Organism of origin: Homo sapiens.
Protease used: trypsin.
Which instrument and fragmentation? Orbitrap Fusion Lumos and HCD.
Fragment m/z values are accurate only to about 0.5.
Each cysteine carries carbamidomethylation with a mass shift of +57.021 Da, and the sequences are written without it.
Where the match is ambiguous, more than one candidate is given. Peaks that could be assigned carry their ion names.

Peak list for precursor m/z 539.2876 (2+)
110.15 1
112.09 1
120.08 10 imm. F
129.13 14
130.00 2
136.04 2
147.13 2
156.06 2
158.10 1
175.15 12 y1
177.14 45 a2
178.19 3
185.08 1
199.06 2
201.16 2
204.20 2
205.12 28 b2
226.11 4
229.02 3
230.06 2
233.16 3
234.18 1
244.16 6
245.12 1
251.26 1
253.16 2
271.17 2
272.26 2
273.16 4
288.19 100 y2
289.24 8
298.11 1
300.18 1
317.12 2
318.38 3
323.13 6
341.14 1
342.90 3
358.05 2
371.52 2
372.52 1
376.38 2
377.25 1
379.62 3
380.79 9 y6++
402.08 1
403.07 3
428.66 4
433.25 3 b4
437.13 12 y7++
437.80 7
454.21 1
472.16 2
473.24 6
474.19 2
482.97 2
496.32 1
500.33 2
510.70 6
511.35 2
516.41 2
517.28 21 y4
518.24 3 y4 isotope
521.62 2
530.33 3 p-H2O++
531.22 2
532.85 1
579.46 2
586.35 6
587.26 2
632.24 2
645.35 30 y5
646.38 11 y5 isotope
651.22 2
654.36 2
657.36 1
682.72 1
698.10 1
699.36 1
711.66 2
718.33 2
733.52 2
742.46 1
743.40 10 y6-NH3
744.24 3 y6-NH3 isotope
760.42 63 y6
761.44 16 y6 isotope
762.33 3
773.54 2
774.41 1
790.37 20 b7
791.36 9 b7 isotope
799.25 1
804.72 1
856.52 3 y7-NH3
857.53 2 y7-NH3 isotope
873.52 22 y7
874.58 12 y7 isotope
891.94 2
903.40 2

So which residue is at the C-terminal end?
It is arginine (R).

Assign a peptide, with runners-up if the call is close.
GFIDKNDLR [secure, 99%]

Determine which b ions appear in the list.
b2, b4 and b7.

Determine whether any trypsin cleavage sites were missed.
The peptide has 1, after K5.

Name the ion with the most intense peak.
Peak m/z 288.19 -> y2: the last 2 residues (LR), charge 1+.